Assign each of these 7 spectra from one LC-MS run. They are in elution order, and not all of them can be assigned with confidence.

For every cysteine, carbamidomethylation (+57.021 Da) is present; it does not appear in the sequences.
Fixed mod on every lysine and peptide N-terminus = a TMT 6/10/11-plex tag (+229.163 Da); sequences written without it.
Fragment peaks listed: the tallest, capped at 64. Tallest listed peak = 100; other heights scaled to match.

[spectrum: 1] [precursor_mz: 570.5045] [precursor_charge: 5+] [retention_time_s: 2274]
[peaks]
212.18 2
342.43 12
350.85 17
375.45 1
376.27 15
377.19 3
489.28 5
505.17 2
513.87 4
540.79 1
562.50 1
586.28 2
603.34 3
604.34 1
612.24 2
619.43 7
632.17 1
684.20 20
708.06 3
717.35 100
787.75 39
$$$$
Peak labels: no assignments
Assignment: unidentified

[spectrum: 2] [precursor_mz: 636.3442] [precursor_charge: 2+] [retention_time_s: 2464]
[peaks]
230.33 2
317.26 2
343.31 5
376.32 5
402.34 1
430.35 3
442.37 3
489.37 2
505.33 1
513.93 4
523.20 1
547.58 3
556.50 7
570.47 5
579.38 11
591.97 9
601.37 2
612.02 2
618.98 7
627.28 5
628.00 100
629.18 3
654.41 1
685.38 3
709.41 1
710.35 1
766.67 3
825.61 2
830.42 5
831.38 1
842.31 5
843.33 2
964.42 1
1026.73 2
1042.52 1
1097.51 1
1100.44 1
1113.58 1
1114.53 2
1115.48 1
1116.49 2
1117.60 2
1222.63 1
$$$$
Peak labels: no assignments
Assignment: no reliable match

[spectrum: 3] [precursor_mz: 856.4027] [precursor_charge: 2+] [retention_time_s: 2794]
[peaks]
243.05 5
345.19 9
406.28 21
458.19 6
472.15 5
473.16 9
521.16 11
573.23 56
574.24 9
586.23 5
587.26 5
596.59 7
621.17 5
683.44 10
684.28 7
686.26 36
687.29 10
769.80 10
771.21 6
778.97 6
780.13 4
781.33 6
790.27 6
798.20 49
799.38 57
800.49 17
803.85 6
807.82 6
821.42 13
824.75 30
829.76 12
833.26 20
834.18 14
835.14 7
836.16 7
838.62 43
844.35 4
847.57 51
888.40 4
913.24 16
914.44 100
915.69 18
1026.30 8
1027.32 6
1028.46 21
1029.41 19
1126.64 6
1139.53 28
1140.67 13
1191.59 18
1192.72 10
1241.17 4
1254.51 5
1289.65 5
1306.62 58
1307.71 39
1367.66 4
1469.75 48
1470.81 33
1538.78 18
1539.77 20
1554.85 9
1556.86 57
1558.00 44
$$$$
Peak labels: no assignments
Assignment: no confident match

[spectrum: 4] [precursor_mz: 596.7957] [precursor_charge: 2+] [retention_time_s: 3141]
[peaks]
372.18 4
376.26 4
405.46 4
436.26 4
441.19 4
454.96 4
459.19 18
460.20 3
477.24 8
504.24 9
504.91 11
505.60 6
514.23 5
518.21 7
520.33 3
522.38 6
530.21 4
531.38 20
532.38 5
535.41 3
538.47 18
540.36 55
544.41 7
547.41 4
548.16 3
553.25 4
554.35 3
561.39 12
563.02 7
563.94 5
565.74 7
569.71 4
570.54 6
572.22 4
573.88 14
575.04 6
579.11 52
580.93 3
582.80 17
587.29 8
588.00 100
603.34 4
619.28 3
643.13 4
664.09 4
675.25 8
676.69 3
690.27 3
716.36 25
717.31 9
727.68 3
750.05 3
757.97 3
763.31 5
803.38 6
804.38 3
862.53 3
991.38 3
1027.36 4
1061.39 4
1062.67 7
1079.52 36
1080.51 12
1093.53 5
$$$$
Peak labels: no assignments
Assignment: not identified

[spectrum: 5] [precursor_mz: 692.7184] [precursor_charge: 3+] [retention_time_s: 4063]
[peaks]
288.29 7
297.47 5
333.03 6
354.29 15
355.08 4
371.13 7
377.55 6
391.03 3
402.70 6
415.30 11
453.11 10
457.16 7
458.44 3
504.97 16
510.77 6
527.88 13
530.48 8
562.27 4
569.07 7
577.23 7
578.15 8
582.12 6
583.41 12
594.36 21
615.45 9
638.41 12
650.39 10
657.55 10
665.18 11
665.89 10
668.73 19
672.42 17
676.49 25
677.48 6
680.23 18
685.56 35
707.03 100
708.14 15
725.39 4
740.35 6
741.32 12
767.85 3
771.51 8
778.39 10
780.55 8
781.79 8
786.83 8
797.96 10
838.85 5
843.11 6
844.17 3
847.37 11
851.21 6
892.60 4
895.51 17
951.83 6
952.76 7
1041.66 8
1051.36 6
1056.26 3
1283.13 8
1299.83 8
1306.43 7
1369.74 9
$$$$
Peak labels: 288.29 [y2 +LR] | 740.35 [y6] | 1369.74 [y12] | 685.56 [y12 2+] | 457.16 [b2 +NL] | 594.36 [b3 +H] | 354.29 [b4 2+ +I] | 402.70 [b5 2+ +P] | 583.41 [b8 2+ +TME] | 668.73 [b10 2+ +NG] | 781.79 [b12 2+ +PE] | 951.83 [b15 2+ +LIL] | 780.55 [y7-NH3] | 676.49 [y12-H2O 2+]
Assignment: NLHIPTMENGPELILR (0.95)

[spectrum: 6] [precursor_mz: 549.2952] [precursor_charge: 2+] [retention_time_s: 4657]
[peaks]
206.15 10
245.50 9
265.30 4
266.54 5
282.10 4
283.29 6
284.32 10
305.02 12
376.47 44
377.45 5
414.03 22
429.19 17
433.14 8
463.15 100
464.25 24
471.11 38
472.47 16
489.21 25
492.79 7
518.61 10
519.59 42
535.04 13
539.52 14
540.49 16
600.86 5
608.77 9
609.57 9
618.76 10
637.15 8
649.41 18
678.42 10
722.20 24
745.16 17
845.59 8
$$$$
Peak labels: no assignments
Assignment: no confident match

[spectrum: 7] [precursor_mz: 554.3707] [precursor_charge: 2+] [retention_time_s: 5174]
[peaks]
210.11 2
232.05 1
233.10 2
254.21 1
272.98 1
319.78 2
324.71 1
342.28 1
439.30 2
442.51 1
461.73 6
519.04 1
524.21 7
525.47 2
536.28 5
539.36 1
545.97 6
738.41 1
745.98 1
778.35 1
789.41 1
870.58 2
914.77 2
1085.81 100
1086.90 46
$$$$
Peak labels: no assignments
Assignment: no peptide assigned

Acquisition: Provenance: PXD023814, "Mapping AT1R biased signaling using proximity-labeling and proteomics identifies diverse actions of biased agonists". Derived from Homo sapiens. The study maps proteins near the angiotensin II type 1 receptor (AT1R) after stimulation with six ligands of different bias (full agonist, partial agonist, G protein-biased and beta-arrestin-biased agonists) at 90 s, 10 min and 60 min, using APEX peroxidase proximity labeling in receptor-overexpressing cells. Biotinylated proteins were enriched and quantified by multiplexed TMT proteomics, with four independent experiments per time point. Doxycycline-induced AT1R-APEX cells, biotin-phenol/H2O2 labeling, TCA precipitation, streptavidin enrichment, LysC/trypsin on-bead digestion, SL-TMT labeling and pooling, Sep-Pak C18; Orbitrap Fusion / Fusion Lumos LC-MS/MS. Cleaved with trypsin. How were the ions fragmented? By CID. The fragment scans are low resolution (about ±0.5 m/z).